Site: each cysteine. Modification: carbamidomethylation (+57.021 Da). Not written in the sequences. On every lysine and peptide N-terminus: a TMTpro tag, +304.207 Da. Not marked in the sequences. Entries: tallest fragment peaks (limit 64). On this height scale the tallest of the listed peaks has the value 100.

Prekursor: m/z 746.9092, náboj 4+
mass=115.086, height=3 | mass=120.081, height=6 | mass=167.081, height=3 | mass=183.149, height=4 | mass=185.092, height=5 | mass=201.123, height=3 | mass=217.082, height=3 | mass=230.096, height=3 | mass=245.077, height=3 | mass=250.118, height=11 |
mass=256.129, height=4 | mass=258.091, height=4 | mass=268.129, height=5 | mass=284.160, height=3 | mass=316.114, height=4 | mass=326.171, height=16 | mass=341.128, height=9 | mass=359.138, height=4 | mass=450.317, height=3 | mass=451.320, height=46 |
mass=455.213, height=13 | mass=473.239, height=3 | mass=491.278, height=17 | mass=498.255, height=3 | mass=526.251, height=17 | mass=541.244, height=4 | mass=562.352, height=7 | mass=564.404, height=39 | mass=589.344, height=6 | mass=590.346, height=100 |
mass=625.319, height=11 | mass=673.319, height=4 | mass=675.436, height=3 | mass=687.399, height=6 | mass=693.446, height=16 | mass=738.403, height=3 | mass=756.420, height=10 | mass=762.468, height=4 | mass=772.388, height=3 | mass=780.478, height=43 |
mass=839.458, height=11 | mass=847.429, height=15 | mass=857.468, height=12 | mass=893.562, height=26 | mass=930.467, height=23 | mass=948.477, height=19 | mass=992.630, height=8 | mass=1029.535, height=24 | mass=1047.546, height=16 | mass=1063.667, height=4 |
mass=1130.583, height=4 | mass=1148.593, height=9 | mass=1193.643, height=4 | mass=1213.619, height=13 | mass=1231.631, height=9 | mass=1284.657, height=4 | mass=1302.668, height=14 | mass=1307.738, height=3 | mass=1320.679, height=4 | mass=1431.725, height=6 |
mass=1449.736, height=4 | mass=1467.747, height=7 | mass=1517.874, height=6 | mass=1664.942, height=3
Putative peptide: GEVPCTVTTAFPLDEAVLSELK [almost certain]
Modifications: only the fixed ones
Chemical formula: C121[13C]14H220N26[15N]4O42S
Cleavages seen: 17 of 21
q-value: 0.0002
Residues whose order the peaks leave open: G1-E2, T9-A10, P12-L13, D14-E15
Annotated peaks:
451.320: y1
564.404: y2
693.446: y3
780.478: y4
893.562: y5
992.630: y6
1063.667: y7
1307.738: y9
1517.874: y11
1664.942: y12
491.278: b2
590.346: b3
687.399: b4
847.429: b5
948.477: b6
1047.546: b7
1148.593: b8
1320.679: b10
1467.747: b11
675.436: y3-H2O
762.468: y4-H2O
930.467: b6-H2O
1029.535: b7-H2O
1130.583: b8-H2O
1231.631: b9-H2O
1302.668: b10-H2O
1449.736: b11-H2O
562.352: a3
201.123: int. TV
217.082: int. SE
230.096: int. PC-CO
245.077: int. DE
258.091: int. PC
316.114: int. DEA
326.171: int. EVP
341.128: int. PCT-H2O
359.138: int. PCT
455.213: int. PLDE
473.239: int. FPLD
526.251: int. PLDEA
625.319: int. PLDEAV
120.081: imm. F

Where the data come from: The sample originates from Rattus norvegicus. Recorded for this sample: material: hippocampus; time: aged (70 weeks old at start); tmt mix: ethanol gavage and water gavage rats; fraction: 24. Protease for the digest: trypsin. Data were collected on Q Exactive HF.